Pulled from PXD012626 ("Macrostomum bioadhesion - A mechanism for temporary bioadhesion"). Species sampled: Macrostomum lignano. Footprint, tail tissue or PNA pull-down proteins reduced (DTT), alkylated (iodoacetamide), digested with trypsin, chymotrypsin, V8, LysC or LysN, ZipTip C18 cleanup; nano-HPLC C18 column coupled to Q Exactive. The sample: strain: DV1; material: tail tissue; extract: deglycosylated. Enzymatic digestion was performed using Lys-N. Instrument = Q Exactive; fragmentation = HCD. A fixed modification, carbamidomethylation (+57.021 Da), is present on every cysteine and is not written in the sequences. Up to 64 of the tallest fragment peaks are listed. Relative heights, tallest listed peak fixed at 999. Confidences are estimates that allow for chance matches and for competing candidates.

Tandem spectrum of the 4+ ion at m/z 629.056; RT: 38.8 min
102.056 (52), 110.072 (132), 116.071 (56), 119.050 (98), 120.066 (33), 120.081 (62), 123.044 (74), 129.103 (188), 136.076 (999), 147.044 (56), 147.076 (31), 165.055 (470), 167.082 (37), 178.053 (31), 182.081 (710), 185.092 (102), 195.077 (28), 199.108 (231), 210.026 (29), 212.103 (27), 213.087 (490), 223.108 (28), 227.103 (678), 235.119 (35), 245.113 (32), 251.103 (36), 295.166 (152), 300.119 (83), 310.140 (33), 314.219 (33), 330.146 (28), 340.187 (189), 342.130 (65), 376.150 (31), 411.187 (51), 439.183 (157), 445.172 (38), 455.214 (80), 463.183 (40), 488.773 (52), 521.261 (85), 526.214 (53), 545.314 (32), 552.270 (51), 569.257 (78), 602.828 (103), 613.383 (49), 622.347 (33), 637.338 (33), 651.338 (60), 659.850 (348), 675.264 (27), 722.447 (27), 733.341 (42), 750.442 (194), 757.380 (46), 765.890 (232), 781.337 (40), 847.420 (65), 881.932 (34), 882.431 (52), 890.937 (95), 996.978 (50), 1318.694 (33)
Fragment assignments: 182.08 -> y(1), 295.17 -> y(2), 521.26 -> y(4), 733.34 -> y(6), 314.22 -> b(3), 613.38 -> b(5), 750.44 -> b(6), 488.77 -> b(8)²⁺, 545.31 -> b(9)²⁺, 602.83 -> b(10)²⁺, 1318.69 -> b(11), 659.85 -> b(11)²⁺, 765.89 -> b(13)²⁺, 847.42 -> b(14)²⁺, 890.94 -> b(15)²⁺, 996.98 -> b(17)²⁺, 651.34 -> b(11)-NH3²⁺, 757.38 -> b(13)-NH3²⁺, 881.93 -> b(15)-H2O²⁺, 882.43 -> b(15)-NH3²⁺, 722.45 -> a(6), 167.08 -> int. SP-H2O, 185.09 -> int. SP, 199.11 -> int. PE-CO, 212.10 -> int. NP, 213.09 -> int. PD, 223.11 -> int. YS-CO, 227.10 -> int. PE, 235.12 -> int. HP, 251.10 -> int. YS, 300.12 -> int. SPD, 310.14 -> int. PDP, 340.19 -> int. PEI, 342.13 -> int. DPE, 376.15 -> int. PDY, 439.18 -> int. PDPE, 455.21 -> int. PEID, 463.18 -> int. PDYS, 552.27 -> int. PDPEL, 569.26 -> int. PEIDN, 675.26 -> int. PDYSPD, 102.06 -> immonium E, 110.07 -> immonium H, 136.08 -> immonium Y
Best match: KGKWIHPEIDNPDYSPDPELY
Chance of being right: 99%
Modified residues: none | Theoretical neutral mass: 2512.1911 Da | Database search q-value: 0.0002